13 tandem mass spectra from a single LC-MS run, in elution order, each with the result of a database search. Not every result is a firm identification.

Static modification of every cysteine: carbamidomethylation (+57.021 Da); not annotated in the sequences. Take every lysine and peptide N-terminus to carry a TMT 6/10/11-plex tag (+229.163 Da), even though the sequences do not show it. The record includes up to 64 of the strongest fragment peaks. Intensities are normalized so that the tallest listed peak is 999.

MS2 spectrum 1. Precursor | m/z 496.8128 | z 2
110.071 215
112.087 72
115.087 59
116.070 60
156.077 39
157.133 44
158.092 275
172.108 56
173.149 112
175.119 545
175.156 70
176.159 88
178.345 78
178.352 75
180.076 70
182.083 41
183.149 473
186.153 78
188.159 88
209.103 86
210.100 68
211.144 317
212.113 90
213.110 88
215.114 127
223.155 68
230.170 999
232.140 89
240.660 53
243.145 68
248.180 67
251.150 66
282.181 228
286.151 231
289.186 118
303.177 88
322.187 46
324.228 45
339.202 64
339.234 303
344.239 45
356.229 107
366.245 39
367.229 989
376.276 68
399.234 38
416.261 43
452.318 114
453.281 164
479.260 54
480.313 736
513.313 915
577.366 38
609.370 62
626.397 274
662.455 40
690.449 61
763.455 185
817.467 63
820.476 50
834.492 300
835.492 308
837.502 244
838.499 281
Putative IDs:
- HIPIAGR (0.80)
- HLPLAGR (0.15)
Precursor neutral mass: 991.611 Da
Identified fragments, assuming the first:
175.119 → y1+
232.140 → y2+
303.177 → y3+
416.261 → y4+
513.313 → y5+
626.397 → y6+
367.229 → b1+
480.313 → b2+
577.366 → b3+
690.449 → b4+
158.092 → y1-NH3+
215.114 → y2-NH3+
286.151 → y3-NH3+
399.234 → y4-NH3+
609.370 → y6-NH3+
339.234 → a1+
452.318 → a2+
662.455 → a4+
183.149 → int IP-CO
211.144 → int IP
282.181 → int PIA
324.228 → int IPI
339.202 → int PIAG
110.071 → imm H
112.087 → imm R-NH3
230.170 → tag ion

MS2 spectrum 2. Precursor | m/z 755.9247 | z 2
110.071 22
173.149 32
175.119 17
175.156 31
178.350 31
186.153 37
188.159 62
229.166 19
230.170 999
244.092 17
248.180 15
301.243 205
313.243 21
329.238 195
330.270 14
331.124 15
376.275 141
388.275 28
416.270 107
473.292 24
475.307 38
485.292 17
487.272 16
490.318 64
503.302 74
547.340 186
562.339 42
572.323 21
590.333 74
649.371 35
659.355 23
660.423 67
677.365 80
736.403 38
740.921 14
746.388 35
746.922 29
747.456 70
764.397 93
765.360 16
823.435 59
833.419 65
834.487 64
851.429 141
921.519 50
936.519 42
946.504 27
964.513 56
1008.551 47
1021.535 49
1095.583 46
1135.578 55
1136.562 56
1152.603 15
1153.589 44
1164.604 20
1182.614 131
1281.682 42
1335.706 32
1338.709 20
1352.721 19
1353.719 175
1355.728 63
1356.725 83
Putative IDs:
- VSSSSSSLGNK (0.99)
Mods: only the fixed ones | Precursor error: -3.7 ppm | Bonds covered: 10 of 10 | Precursor neutral mass: 1509.835 Da | Order taken from the database: none
Identified fragments:
376.275 → y1+
490.318 → y2+
547.340 → y3+
660.423 → y4+
747.456 → y5+
834.487 → y6+
921.519 → y7+
1008.551 → y8+
1095.583 → y9+
1182.614 → y10+
329.238 → b1+
416.270 → b2+
503.302 → b3+
590.333 → b4+
677.365 → b5+
764.397 → b6+
851.429 → b7+
964.513 → b8+
1021.535 → b9+
1135.578 → b10+
473.292 → y2-NH3+
1164.604 → y10-H2O+
485.292 → b3-H2O+
572.323 → b4-H2O+
659.355 → b5-H2O+
746.388 → b6-H2O+
833.419 → b7-H2O+
946.504 → b8-H2O+
301.243 → a1+
388.275 → a2+
475.307 → a3+
562.339 → a4+
649.371 → a5+
736.403 → a6+
823.435 → a7+
936.519 → a8+
746.922 → prec-H2O++
230.170 → tag ion

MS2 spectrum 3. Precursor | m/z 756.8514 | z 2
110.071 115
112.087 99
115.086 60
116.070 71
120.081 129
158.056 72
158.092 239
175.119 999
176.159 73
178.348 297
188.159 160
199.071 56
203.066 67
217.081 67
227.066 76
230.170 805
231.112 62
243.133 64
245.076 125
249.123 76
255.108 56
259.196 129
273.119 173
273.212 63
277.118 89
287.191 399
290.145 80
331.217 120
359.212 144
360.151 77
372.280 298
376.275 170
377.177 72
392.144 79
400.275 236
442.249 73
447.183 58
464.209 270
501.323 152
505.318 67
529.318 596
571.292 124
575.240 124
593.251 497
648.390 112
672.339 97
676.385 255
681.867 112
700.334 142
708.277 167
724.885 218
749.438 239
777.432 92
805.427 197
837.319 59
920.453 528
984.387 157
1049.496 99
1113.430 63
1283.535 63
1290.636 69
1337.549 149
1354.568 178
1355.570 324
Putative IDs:
- GIEFEDESSDR (0.99)
Mods: only the fixed ones | Precursor error: -4.0 ppm | Bonds covered: 10 of 10 | Precursor neutral mass: 1511.688 Da | Order taken from the database: none
Identified fragments:
175.119 → y1+
290.145 → y2+
377.177 → y3+
464.209 → y4+
593.251 → y5+
708.277 → y6+
837.319 → y7+
984.387 → y8+
1113.430 → y9+
287.191 → b1+
400.275 → b2+
529.318 → b3+
676.385 → b4+
805.427 → b5+
920.453 → b6+
1049.496 → b7+
158.092 → y1-NH3+
273.119 → y2-NH3+
360.151 → y3-NH3+
447.183 → y4-NH3+
575.240 → y5-H2O+
259.196 → a1+
372.280 → a2+
501.323 → a3+
648.390 → a4+
777.432 → a5+
199.071 → int ES-H2O
203.066 → int SD
217.081 → int ES
227.066 → int ED-H2O
243.133 → int IE
245.076 → int ED
249.123 → int EF-CO
277.118 → int EF
392.144 → int FED
112.087 → imm R-NH3
120.081 → imm F
230.170 → tag ion

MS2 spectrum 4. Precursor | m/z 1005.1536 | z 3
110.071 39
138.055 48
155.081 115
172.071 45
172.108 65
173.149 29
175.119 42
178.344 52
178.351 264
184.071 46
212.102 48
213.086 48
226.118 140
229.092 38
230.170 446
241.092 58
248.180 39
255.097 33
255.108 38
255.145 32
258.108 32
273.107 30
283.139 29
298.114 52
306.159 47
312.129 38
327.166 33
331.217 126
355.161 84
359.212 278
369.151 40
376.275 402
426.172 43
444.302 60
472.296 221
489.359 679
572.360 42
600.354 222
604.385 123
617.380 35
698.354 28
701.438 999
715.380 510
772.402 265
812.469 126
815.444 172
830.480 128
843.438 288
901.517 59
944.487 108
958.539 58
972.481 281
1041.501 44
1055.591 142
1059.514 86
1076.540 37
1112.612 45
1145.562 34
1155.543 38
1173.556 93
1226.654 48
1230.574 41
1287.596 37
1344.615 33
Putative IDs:
- ELQDGAESNGGGGGGGAGSGGGPGAEPDLK (0.99)
Mods: only the fixed ones | Precursor error: -1.2 ppm | Bonds covered: 22 of 29 | Precursor neutral mass: 3012.439 Da | Order taken from the database: G13-S19
Identified fragments:
376.275 → y1+
489.359 → y2+
604.385 → y3+
701.438 → y4+
830.480 → y5+
901.517 → y6+
958.539 → y7+
1055.591 → y8+
1112.612 → y9+
1226.654 → y11+
359.212 → b1+
472.296 → b2+
600.354 → b3+
715.380 → b4+
772.402 → b5+
843.438 → b6+
972.481 → b7+
1059.514 → b8+
1173.556 → b9+
1230.574 → b10+
1287.596 → b11+
1344.615 → b12+
812.469 → y5-H2O+
698.354 → b4-NH3+
1041.501 → b8-H2O+
1155.543 → b9-H2O+
331.217 → a1+
444.302 → a2+
572.360 → a3+
815.444 → a6+
944.487 → a7+
1145.562 → a9+
155.081 → int GP
172.071 → int NG
212.102 → int GGP
213.086 → int PD
226.118 → int PGA
229.092 → int NGG
258.108 → int GAE
283.139 → int GPGA
355.161 → int PGAE
230.170 → tag ion

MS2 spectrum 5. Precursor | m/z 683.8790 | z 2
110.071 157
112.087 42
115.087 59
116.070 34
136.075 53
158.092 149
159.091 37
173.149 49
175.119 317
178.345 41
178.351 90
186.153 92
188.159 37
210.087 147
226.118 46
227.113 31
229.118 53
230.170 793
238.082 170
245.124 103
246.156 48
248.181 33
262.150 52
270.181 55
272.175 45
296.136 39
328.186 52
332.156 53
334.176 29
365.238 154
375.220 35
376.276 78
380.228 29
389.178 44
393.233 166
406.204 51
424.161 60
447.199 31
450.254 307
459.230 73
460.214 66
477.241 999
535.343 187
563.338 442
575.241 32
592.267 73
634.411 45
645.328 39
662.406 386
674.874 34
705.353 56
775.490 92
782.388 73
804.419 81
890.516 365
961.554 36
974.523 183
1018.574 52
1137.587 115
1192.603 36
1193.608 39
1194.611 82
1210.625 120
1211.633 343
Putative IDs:
- YGIVLDAGSSR (0.99)
Mods: only the fixed ones | Precursor error: -1.5 ppm | Bonds covered: 10 of 10 | Precursor neutral mass: 1365.743 Da | Order taken from the database: none
Identified fragments:
175.119 → y1+
262.150 → y2+
406.204 → y4+
477.241 → y5+
592.267 → y6+
705.353 → y7+
804.419 → y8+
974.523 → y10+
393.233 → b1+
450.254 → b2+
563.338 → b3+
662.406 → b4+
775.490 → b5+
890.516 → b6+
961.554 → b7+
1018.574 → b8+
158.092 → y1-NH3+
245.124 → y2-NH3+
332.156 → y3-NH3+
389.178 → y4-NH3+
459.230 → y5-H2O+
460.214 → y5-NH3+
575.241 → y6-NH3+
365.238 → a1+
535.343 → a3+
634.411 → a4+
674.874 → prec-H2O++
229.118 → int LD
270.181 → int GIV
328.186 → int VLD
112.087 → imm R-NH3
136.075 → imm Y
230.170 → tag ion

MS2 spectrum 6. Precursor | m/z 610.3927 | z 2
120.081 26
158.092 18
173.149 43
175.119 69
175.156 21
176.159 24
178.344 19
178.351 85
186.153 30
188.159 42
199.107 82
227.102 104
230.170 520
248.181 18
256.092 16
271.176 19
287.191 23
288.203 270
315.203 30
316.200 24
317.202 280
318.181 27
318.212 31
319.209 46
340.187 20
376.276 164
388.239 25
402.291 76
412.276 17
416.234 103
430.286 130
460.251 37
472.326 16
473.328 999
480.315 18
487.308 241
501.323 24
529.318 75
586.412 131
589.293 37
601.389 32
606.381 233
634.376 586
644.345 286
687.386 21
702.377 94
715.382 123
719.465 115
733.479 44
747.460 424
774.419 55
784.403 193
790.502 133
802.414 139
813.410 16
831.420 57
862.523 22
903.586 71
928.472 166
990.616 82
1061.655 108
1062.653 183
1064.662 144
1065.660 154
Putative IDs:
- SLGFLPK (0.45)
- SIGFLPK (0.45)
Precursor neutral mass: 1218.771 Da
Identified fragments, assuming the first:
376.276 → y1+
473.328 → y2+
586.412 → y3+
733.479 → y4+
790.502 → y5+
903.586 → y6+
317.202 → b1+
430.286 → b2+
487.308 → b3+
634.376 → b4+
747.460 → b5+
412.276 → b2-H2O+
402.291 → a2+
606.381 → a4+
719.465 → a5+
601.389 → prec-H2O++
318.181 → int LGF
120.081 → imm F
230.170 → tag ion

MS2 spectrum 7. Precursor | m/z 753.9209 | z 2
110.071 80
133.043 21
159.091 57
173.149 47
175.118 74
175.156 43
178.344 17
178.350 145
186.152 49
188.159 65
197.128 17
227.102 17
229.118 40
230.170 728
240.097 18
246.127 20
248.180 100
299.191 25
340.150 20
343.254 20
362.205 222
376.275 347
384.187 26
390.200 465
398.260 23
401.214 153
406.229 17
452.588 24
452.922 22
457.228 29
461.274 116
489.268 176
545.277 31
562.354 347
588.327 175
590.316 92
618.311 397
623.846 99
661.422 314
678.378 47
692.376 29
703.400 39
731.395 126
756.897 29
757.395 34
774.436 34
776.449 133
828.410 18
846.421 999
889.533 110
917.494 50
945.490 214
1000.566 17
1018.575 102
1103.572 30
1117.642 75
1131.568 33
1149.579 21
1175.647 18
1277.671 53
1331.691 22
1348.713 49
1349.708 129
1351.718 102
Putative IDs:
- CVELDVWK (0.99)
Mods: only the fixed ones | Precursor error: -3.0 ppm | Bonds covered: 7 of 7 | Precursor neutral mass: 1505.827 Da | Order taken from the database: none
Identified fragments:
376.275 → y1+
562.354 → y2+
661.422 → y3+
776.449 → y4+
889.533 → y5+
1018.575 → y6+
1117.642 → y7+
390.200 → b1+
489.268 → b2+
618.311 → b3+
731.395 → b4+
846.421 → b5+
945.490 → b6+
1131.568 → b7+
1000.566 → y6-H2O+
828.410 → b5-H2O+
362.205 → a1+
461.274 → a2+
590.316 → a3+
703.400 → a4+
917.494 → a6+
1103.572 → a7+
229.118 → int VE
457.228 → int VELD
133.043 → imm C(cam)
159.091 → imm W
230.170 → tag ion

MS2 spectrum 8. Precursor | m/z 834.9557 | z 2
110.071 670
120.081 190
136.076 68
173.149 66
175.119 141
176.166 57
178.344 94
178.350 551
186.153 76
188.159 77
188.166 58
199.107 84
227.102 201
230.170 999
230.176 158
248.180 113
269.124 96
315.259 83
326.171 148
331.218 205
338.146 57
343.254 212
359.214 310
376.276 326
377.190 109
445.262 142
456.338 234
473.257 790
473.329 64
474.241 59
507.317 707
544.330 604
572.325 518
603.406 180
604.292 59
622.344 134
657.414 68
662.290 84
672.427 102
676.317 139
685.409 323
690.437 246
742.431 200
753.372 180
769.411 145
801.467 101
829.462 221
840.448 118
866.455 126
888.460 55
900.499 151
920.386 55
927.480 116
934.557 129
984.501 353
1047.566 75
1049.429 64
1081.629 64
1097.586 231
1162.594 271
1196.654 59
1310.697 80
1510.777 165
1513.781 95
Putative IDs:
- ENVLGSAFDMK (0.99)
Mods: only the fixed ones | Precursor error: +0.6 ppm | Bonds covered: 10 of 10 | Precursor neutral mass: 1667.897 Da | Order taken from the database: none
Identified fragments:
376.276 → y1+
507.317 → y2+
622.344 → y3+
769.411 → y4+
840.448 → y5+
927.480 → y6+
984.501 → y7+
1097.586 → y8+
1196.654 → y9+
1310.697 → y10+
359.214 → b1+
473.257 → b2+
572.325 → b3+
685.409 → b4+
742.431 → b5+
829.462 → b6+
900.499 → b7+
1047.566 → b8+
1162.594 → b9+
331.218 → a1+
445.262 → a2+
544.330 → a3+
657.414 → a4+
801.467 → a6+
120.081 → imm F
230.170 → tag ion

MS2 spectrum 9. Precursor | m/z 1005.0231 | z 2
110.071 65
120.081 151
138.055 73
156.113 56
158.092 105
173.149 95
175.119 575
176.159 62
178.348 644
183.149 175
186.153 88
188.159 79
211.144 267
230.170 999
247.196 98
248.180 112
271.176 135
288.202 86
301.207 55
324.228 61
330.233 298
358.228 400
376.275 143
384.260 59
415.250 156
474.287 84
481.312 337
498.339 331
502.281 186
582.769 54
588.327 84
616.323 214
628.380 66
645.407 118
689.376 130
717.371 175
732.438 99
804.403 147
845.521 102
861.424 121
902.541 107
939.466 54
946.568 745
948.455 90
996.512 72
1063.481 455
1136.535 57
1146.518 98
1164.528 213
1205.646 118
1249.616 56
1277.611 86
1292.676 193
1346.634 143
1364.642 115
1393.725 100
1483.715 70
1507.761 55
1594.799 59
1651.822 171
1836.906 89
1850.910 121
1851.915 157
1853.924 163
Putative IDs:
- QGSNTSGSDTLSFPLLR (0.99)
Mods: only the fixed ones | Precursor error: -5.6 ppm | Bonds covered: 15 of 16 | Precursor neutral mass: 2008.032 Da | Order taken from the database: P14-L15
Identified fragments:
175.119 → y1+
288.202 → y2+
498.339 → y4+
645.407 → y5+
732.438 → y6+
845.521 → y7+
946.568 → y8+
1205.646 → y11+
1292.676 → y12+
1393.725 → y13+
1507.761 → y14+
1594.799 → y15+
1651.822 → y16+
358.228 → b1+
415.250 → b2+
502.281 → b3+
616.323 → b4+
717.371 → b5+
804.403 → b6+
861.424 → b7+
948.455 → b8+
1063.481 → b9+
1164.528 → b10+
1277.611 → b11+
1364.642 → b12+
158.092 → y1-NH3+
271.176 → y2-NH3+
384.260 → y3-NH3+
481.312 → y4-NH3+
628.380 → y5-NH3+
1146.518 → b10-H2O+
1346.634 → b12-H2O+
330.233 → a1+
474.287 → a3+
588.327 → a4+
689.376 → a5+
1136.535 → a10+
1249.616 → a11+
996.512 → prec-NH3++
183.149 → int PL-CO
211.144 → int PL
324.228 → int PLL
120.081 → imm F
230.170 → tag ion

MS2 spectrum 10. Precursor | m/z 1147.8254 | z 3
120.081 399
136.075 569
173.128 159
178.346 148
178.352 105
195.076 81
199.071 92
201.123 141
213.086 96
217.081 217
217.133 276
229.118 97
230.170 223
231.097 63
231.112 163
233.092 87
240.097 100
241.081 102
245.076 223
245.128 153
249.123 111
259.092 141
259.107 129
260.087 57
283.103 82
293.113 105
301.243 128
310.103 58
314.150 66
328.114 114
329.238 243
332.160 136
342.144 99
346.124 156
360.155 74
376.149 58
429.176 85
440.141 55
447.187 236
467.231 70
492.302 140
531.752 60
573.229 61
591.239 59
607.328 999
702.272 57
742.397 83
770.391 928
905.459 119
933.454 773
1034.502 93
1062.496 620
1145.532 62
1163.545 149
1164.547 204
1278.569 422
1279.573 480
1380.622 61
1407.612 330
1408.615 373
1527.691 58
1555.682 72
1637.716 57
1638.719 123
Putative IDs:
- VYDYYETDEFTVEEYSAPFSDGSEQGNA (0.90)
Mods: only the fixed ones | Precursor error: -0.8 ppm | Bonds covered: 9 of 27 | Precursor neutral mass: 3440.454 Da | Order taken from the database: F10-A28
Identified fragments:
329.238 → b1+
492.302 → b2+
607.328 → b3+
770.391 → b4+
933.454 → b5+
1062.496 → b6+
1163.545 → b7+
1278.569 → b8+
1407.612 → b9+
1145.532 → b7-H2O+
1637.716 → b11-H2O+
301.243 → a1+
742.397 → a4+
905.459 → a5+
1034.502 → a6+
173.128 → int TV-CO
199.071 → int TD-H2O
201.123 → int TV
213.086 → int ET-H2O
217.081 → int TD
217.133 → int PF-CO
229.118 → int VE
231.097 → int ET
231.112 → int FT-H2O
241.081 → int EE-H2O
245.076 → int DE
245.128 → int PF
249.123 → int FT
259.092 → int EE
260.087 → int SDG
293.113 → int YE
314.150 → int PFS-H2O
328.114 → int ETD-H2O
332.160 → int PFS
346.124 → int ETD
447.187 → int PFSD
591.239 → int PFSDGS
120.081 → imm F
136.075 → imm Y
230.170 → tag ion
1164.547 → b7+ 13C
1279.573 → b8+ 13C
1408.615 → b9+ 13C

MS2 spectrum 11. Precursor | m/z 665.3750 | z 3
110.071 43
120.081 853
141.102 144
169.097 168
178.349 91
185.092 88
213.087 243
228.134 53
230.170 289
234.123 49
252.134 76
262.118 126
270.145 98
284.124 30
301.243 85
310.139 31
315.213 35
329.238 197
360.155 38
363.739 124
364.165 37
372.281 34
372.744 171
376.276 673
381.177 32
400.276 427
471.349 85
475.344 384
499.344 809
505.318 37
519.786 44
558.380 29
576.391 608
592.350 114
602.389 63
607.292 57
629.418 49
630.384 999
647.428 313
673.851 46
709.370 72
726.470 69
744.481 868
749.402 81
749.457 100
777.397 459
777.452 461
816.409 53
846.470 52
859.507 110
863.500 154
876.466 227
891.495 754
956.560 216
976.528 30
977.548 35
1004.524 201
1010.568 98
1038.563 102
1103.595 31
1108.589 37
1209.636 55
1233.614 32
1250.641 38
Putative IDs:
- VAVMFNFPDPATVK (0.99)
Mods: only the fixed ones | Precursor error: -4.0 ppm | Bonds covered: 13 of 13 | Precursor neutral mass: 1993.103 Da | Order taken from the database: none
Identified fragments:
376.276 → y1+
475.344 → y2+
576.391 → y3+
647.428 → y4+
744.481 → y5+
372.744 → y5++
859.507 → y6+
956.560 → y7+
329.238 → b1+
400.276 → b2+
499.344 → b3+
630.384 → b4+
777.452 → b5+
891.495 → b6+
1038.563 → b7+
1250.641 → b9+
558.380 → y3-H2O+
629.418 → y4-H2O+
315.213 → y4-H2O++
726.470 → y5-H2O+
363.739 → y5-H2O++
1233.614 → b9-NH3+
301.243 → a1+
372.281 → a2+
471.349 → a3+
602.389 → a4+
749.457 → a5+
863.500 → a6+
1010.568 → a7+
141.102 → int PA-CO
169.097 → int PA
185.092 → int PD-CO
213.087 → int PD
234.123 → int FN-CO
252.134 → int PAT-H2O
262.118 → int FN
270.145 → int PAT
284.124 → int DPA
310.139 → int PDP
360.155 → int FPD
381.177 → int PDPA
120.081 → imm F
230.170 → tag ion

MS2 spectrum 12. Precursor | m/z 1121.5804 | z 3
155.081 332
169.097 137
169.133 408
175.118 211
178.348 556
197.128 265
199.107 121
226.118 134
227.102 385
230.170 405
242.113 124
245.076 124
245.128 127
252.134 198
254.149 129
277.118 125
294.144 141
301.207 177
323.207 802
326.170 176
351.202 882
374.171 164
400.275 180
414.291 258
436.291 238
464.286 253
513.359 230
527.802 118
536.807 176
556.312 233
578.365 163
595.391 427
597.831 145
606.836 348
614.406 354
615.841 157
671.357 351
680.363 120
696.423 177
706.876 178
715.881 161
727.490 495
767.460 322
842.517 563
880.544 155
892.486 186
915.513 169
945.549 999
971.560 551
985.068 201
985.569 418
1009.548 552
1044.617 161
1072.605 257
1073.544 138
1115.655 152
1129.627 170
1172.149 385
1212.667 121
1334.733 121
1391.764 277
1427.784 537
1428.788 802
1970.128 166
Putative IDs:
- AVLTIDETGTEAAAATVFEAVPM(+15.99)SM(+15.99)PPILR (0.90)
Mods: oxidation on M23 and oxidation on M25 | Precursor error: -4.7 ppm | Bonds covered: 12 of 29 | Precursor neutral mass: 3361.719 Da | Order taken from the database: T10-V21, P22-M25, P26-L29
Identified fragments:
175.118 → y1+
595.391 → y5+
1073.544 → y9+
301.207 → b1+
400.275 → b2+
513.359 → b3+
614.406 → b4+
727.490 → b5+
842.517 → b6+
971.560 → b7+
1072.605 → b8+
1129.627 → b9+
578.365 → y5-NH3+
1009.548 → y9-CH4SO+
1212.667 → b10-H2O+
1044.617 → a8+
230.170 → tag ion

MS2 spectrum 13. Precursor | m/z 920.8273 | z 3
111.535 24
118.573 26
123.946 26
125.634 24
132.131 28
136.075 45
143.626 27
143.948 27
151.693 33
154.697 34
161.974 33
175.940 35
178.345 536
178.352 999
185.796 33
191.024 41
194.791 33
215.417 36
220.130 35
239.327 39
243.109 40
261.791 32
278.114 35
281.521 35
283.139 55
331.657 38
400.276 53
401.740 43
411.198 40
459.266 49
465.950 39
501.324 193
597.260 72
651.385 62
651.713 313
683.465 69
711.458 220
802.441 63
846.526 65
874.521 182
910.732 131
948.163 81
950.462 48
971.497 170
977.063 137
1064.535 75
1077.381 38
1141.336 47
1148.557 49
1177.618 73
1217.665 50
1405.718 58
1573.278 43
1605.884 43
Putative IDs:
- AVTPLYPANQADIIFDITEGNLR (0.90)
Mods: only the fixed ones | Precursor error: -3.5 ppm | Bonds covered: 9 of 22 | Precursor neutral mass: 2759.460 Da | Order taken from the database: A1-V2, P4-L5, P7-A11, D12-I13, F15-D16, I17-E19, G20-R23
Identified fragments:
459.266 → y4+
802.441 → y7+
1064.535 → y9+
1177.618 → y10+
1405.718 → y12+
400.276 → b2+
501.324 → b3+
711.458 → b5+
874.521 → b6+
683.465 → a5+
846.526 → a6+
283.139 → int PAN
411.198 → int PANQ
597.260 → int PANQAD
136.075 → imm Y

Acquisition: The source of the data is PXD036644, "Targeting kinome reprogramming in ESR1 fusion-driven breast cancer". Species listed for the study: Homo sapiens and Mus musculus. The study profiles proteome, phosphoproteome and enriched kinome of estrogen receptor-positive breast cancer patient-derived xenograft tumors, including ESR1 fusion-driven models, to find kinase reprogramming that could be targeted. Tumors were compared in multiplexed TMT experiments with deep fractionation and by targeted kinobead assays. Sample conditions: material: patient-derived xenograft tumor; clinical group: ER-positive breast cancer; fraction: 05. Protein cleavage by trypsin. MS2 spectra: HCD, acquired on LTQ Orbitrap.